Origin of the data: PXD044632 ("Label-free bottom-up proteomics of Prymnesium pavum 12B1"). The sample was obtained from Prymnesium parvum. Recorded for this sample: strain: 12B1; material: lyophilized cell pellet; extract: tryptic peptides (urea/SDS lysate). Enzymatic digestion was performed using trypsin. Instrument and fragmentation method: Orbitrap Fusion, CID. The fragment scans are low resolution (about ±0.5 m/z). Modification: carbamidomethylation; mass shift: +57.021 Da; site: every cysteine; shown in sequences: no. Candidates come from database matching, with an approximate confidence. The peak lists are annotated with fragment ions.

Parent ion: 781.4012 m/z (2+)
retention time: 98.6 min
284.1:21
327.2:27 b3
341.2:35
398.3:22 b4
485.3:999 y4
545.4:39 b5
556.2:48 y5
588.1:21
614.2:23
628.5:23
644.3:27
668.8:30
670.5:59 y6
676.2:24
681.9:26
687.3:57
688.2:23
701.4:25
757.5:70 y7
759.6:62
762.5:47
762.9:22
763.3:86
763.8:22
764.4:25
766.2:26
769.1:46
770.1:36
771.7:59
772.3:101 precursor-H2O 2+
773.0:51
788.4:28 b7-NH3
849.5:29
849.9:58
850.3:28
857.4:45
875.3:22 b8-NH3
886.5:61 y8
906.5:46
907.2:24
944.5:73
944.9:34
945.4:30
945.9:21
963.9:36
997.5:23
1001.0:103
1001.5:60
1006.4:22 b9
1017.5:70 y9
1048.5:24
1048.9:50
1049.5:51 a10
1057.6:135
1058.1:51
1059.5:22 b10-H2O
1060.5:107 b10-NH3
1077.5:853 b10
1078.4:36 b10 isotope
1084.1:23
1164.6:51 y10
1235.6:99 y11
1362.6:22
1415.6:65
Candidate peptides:
1. NLVAFMESNAPLQK | confident
Modifications: none
Formula: C69H112N18O21S
Theoretical neutral mass: 1560.7970 Da
Backbone bonds with an ion: 8 of 13
Observed mass: 1560.788 Da